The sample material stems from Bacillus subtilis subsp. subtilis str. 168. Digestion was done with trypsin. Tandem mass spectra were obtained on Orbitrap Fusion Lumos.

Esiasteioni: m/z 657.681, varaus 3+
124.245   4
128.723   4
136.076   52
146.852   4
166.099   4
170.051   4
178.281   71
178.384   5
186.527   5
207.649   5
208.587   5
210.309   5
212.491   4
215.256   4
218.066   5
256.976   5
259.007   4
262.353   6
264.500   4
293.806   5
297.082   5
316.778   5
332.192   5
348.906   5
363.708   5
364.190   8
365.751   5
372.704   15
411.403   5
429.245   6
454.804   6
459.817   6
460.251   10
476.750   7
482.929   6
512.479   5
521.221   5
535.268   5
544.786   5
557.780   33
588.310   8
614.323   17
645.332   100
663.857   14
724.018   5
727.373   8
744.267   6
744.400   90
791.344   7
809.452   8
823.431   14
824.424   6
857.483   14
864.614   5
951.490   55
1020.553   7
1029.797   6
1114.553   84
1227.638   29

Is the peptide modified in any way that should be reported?
Yes. What should be reported: cyclisation to pyroglutamate on the N-terminus.

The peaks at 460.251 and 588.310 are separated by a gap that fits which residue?
gap=128.059; residue=glutamine (Q); residue mass=128.059

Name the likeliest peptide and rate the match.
{"(pyro)-QIVDRLDQYIVGQQNAK": 0.99}

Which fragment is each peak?
136.08	Imm-Y
332.19	y3
364.19	y7-NH3 2+
372.70	y7 2+
429.25	y8 2+
460.25	y4
557.78	b9 2+
588.31	y5
614.32	b10 2+
645.33	y6
663.86	b11 2+
727.37	y7-NH3
744.40	y7
823.43	b7
824.42	y14 2+
857.48	y8
951.49	b8
1020.55	y9
1114.55	b9
1227.64	b10